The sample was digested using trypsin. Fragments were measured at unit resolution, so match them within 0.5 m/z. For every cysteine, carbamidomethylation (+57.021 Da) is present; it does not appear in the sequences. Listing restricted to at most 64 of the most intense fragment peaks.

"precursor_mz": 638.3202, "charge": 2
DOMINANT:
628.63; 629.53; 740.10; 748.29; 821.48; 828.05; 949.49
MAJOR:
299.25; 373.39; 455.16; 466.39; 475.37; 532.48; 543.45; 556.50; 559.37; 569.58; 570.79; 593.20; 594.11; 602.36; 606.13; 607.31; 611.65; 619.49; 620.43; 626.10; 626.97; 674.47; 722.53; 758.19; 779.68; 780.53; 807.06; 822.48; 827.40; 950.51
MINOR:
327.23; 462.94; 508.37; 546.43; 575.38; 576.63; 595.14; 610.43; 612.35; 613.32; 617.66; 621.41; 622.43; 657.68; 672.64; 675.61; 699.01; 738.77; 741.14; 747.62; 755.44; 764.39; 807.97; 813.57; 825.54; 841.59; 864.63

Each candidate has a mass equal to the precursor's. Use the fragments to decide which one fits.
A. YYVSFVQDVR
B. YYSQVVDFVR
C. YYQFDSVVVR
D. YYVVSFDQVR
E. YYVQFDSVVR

YYQFDSVVVR, choice C. b and y ions with a match: 4 for A, 5 for B, 10 for C, 5 for D and 7 for E.

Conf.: very strong, 98%
Fragment matches:
ion	m/z
prec-H2O++	629.53
y7	821.48
y8	949.49
y6	674.47
b3	455.16
a2	299.25
y8 isotope	950.51
b4	602.36
y8++	475.37
y7 isotope	822.48
y5	559.37
y3	373.39
b2	327.23
y6 isotope	675.61